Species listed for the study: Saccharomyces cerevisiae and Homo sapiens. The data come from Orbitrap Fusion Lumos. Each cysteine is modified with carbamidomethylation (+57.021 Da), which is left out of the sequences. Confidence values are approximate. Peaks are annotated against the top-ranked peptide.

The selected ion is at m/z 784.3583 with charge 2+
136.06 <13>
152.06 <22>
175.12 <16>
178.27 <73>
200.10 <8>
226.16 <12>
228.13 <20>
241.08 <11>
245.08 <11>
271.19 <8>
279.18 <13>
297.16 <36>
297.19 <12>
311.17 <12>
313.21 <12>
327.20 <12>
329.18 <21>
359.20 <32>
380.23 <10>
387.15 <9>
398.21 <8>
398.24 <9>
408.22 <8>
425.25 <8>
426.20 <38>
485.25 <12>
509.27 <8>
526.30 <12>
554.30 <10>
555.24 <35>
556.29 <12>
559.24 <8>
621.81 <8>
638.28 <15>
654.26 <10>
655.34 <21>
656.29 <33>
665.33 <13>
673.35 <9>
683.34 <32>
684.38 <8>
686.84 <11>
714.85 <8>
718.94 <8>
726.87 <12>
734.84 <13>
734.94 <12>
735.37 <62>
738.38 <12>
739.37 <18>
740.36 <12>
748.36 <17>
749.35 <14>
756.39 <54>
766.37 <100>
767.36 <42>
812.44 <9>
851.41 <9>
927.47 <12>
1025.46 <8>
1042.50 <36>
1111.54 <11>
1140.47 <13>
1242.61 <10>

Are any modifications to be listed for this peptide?
Yes. To report: phosphorylation on S11.

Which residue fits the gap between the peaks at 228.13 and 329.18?
The gap comes to 101.05. The residue that fits is threonine (T), residue mass 101.05.

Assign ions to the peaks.
y1 +R = 175.12, y3 +PS = 359.20, y6 +AGS[Phospho] = 654.26, y10 = 1140.47, b2 +LN = 228.13, b3 +T = 329.18, y5-H3PO4 = 485.25, y6-H3PO4 = 556.29, y7-H3PO4 = 684.38, y8-H3PO4 = 812.44, y9-H3PO4 = 927.47, y12-H3PO4 = 1242.61, y12-H3PO4^2 = 621.81, b3-H2O = 311.17, b11-H3PO4 = 1111.54, p-H3PO4^2 = 735.37

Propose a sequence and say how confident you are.
LNTVDDQKAGS[Phospho]PSR - probable

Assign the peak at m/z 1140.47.
mz=1140.47; ion=y10; description=the last 10 residues (DDQKAGSPSR), charge 1+

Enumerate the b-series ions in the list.
b2 and b3.

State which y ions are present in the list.
y1, y3, y6 and y10.